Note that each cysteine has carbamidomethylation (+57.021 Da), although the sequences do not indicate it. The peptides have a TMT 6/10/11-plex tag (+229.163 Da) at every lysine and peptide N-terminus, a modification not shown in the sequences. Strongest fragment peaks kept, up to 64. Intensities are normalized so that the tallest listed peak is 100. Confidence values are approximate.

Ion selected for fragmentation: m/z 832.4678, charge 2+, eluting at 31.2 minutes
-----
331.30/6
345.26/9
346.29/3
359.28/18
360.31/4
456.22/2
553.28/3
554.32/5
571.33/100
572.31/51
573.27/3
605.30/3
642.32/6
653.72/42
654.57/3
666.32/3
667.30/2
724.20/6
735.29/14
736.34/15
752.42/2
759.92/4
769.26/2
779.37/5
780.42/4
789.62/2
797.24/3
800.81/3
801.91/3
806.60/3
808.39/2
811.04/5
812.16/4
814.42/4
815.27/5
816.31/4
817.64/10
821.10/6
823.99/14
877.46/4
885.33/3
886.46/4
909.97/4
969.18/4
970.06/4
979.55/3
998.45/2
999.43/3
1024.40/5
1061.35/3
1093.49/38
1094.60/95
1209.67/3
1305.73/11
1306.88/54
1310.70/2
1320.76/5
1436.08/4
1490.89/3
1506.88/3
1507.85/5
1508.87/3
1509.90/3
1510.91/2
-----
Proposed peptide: EPPLLAQDPEGIR, probability 0.95
Modifications: only the fixed ones
Molecular formula: C71[13C]4H123N18[15N]O23
Error: +4.0 ppm
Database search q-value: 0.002
Organism: Mus musculus
Neutral mass: 1662.921 Da
Labelled peaks:
ion	m/z
a1	331.30
y3	345.26
b1	359.28
b1 isotope	360.31
y5-NH3	554.32
y5	571.33
y12++	653.72
b4	666.32
b5	779.37
y7	814.42
y9	998.45
b8	1093.49
y10-NH3	1094.60
y12	1305.73

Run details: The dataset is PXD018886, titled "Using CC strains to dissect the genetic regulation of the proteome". The sample is from Mus musculus. Liver lysed in urea/EPPS, reduced, alkylated, Lys-C/trypsin digested, TMT11plex labelled with pooled reference channel, basic pH reversed-phase fractionation (12 of 24 fractions), nanoLC on Accucore C18, Orbitrap Fusion Lumos SPS-MS3. The peptides come from proteins digested with trypsin. Data were collected with CID fragmentation on Orbitrap Fusion Lumos. Fragment masses are of low resolution, good to about 0.5 m/z.